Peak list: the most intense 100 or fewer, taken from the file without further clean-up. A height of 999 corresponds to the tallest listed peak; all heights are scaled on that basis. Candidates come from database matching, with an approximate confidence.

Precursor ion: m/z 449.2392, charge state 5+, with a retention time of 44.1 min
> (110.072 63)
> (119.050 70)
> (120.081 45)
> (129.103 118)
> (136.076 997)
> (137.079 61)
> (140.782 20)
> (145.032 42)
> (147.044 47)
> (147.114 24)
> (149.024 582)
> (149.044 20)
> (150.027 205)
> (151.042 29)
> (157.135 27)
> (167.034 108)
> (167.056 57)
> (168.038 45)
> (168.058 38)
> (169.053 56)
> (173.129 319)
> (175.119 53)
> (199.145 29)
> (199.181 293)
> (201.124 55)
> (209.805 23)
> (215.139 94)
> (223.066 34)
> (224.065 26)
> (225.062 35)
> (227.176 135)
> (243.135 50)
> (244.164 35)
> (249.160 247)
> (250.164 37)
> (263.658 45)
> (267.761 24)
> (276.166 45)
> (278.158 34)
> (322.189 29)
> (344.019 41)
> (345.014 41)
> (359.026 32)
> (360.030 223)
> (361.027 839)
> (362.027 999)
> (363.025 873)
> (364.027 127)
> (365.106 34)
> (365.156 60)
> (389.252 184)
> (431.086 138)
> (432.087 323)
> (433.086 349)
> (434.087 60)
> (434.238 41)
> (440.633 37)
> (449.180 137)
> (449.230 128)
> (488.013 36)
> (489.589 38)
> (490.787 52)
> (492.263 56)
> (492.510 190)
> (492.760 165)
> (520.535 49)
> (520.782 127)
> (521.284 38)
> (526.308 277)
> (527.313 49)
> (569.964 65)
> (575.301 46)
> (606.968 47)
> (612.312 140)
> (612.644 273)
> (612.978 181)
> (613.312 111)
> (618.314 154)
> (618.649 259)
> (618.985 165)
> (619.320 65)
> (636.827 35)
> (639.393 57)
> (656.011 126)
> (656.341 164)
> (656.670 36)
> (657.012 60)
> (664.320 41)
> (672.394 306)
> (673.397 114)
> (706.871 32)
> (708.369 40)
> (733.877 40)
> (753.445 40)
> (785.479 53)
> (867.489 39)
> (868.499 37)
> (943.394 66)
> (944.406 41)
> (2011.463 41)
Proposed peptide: YLLEEKGHEYINNIHLTR
Probability correct: 0.99
Runners-up: nothing close
PTMs: none
Elemental formula: C101H156N28O30
Precursor error: +2.4 ppm
Explained intensity: 26%
Bond coverage: 12 of 17
Organism: Homo sapiens
Order taken from the database: Y1-L2, E5-K6, G7-Y10
Annotation: 136.076 (Imm-Y), 526.308 (y4), 618.649 (b15^3+), 249.160 (a2), 389.252 (y3), 618.985 (b15^3+ M+1), 656.341 (y16^3+ M+1), 618.314 (y15^3+), 656.011 (y16^3+), 619.320 (b15^3+ M+2), 110.072 (Imm-H), 137.079 (Imm-Y M+1), 639.393 (y5), 175.119 (y1), 490.787 (y8^2+), 527.313 (y4 M+1), 575.301 (y14^3+), 263.658 (y4^2+), 276.166 (y2), 434.238 (y7^2+), 733.877 (y12^2+), 753.445 (y6), 867.489 (y7), 489.589 (y12^3+), 250.164 (a2 M+1), 868.499 (y7 M+1), 656.670 (y16^3+ M+2)

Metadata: The sample was taken from Homo sapiens. Protein digestion was performed with trypsin. Spectra were acquired by HCD fragmentation.